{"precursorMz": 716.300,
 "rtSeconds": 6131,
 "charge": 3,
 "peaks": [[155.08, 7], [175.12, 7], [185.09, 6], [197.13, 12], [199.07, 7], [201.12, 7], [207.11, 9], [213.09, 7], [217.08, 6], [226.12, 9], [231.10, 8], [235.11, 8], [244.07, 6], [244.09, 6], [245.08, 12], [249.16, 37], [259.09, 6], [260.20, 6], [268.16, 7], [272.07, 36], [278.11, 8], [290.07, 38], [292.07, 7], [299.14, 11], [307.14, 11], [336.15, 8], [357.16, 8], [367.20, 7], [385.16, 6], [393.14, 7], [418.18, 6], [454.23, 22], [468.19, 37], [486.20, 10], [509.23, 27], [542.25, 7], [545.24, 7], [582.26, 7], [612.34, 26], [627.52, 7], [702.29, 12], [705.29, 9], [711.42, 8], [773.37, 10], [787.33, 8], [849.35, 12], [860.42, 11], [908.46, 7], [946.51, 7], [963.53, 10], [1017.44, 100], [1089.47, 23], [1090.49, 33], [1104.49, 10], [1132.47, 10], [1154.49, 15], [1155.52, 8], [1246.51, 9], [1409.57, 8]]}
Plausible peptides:
1. EC(+57.02)LTAYYNDPAFHEEC(+57.02)K - 0.90
Modifications: carbamidomethylation on C2 and carbamidomethylation on C16; Elemental formula: C93H131N23O32S2; Calculated mass: 2145.8772 Da; Intensity explained: 35%; Cleavages seen: 7 of 16; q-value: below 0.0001
Ions assigned:
272.07  b2-18
307.14  y2
336.15  internal TAY
385.16  b3-18
393.14  internal YND
418.18  y3-18
486.20  b4-18
509.23  y8^2
702.29  y5
705.29  y11^2
849.35  y6
1017.44  y8
1132.47  y9
1246.51  y10
1409.57  y11

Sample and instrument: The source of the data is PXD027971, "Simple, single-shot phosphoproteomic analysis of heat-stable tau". Species in the dataset: Macaca mulatta and Rattus norvegicus. Recorded for this sample: material: dorsolateral prefrontal cortex; time: 28.6 years of age; age group: aged; extract: heat-stable fraction, total lysate (unenriched). Digestion was done with trypsin. Instrument for these spectra: Q Exactive.